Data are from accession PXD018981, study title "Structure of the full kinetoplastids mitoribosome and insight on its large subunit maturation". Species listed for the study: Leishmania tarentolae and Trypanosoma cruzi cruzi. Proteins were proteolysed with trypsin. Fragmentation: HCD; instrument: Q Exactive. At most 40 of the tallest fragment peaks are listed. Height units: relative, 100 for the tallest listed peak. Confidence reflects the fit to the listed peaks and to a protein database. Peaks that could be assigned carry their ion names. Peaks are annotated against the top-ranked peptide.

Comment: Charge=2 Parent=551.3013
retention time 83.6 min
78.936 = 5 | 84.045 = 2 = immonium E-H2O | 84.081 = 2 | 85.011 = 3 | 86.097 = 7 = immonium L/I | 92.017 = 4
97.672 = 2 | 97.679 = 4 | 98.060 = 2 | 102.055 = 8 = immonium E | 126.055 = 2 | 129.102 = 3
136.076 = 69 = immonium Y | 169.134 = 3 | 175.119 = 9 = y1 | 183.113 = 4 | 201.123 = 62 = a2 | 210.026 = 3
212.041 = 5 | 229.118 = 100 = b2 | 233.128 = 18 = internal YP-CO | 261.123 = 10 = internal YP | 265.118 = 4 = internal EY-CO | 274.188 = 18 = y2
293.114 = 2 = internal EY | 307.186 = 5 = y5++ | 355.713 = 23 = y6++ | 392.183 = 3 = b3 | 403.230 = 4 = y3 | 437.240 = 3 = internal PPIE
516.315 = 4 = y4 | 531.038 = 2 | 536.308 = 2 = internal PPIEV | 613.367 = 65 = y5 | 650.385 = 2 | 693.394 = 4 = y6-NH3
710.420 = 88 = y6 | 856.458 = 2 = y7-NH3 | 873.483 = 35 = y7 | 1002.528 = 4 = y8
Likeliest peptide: VEYPPIEVR (confidence 99%)
Cleavages seen: 8 of 8; Source protein: Ribosomal protein L11, putative (LtaPh_2722900, A0A640KJI4); Neutral mass: 1100.588 Da